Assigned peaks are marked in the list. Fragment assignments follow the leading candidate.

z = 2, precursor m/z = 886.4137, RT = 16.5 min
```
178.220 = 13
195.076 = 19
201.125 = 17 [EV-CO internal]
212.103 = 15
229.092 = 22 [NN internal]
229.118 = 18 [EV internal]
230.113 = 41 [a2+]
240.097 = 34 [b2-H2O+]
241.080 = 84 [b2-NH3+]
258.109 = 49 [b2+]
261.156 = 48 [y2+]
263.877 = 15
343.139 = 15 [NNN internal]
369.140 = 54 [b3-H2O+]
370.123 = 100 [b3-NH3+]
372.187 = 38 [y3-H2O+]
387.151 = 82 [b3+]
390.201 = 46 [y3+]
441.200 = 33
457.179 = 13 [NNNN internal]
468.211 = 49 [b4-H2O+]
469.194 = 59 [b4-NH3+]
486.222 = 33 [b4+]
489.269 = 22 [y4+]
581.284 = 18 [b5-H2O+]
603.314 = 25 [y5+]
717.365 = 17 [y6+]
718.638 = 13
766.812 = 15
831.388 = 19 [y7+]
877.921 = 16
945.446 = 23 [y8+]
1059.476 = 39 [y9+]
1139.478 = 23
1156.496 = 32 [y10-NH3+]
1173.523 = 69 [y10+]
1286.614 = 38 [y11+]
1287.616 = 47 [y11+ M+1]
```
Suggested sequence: QEEVINNNNNNVENK
Certainty: 99%
Chemical formula: C70H114N24O30
Monoisotopic mass: 1770.8133 Da
Error: -0.2 ppm
Bond coverage: 12 of 14
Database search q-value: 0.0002
Neutral mass: 1770.813 Da

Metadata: Experimental condition: organism: Plasmodium falciparum. The digest was prepared with trypsin. Ions fragmented via HCD.